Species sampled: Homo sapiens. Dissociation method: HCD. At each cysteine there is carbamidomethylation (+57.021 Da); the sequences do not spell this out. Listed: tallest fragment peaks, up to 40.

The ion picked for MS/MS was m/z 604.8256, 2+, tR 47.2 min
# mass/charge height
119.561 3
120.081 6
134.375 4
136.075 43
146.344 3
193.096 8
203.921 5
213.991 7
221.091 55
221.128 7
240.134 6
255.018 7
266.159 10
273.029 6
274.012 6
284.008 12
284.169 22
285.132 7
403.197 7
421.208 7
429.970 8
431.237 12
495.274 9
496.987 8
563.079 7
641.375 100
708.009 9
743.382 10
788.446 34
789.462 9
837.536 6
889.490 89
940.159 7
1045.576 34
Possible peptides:
1. YGVTFPIFHK (almost certain, 99%)
Modifications: none
Formula: C61H85N13O13
Cleavages seen: 7 of 9
From protein: Probable glutathione peroxidase 8 (GPX8, Q8TED1)
Location: 130-139
Protein's organism: Homo sapiens
Stretches of unproven order: P6-I7, H9-K10
Peak labels: {"120.08": "immonium F", "136.08": "immonium Y", "193.10": "a2", "221.09": "b2", "266.16": "y2-H2O", "284.17": "y2", "285.13": "internal FH", "403.20": "b4-H2O", "421.21": "b4", "431.24": "y3", "641.38": "y5", "788.45": "y6", "889.49": "y7", "1045.58": "y9"}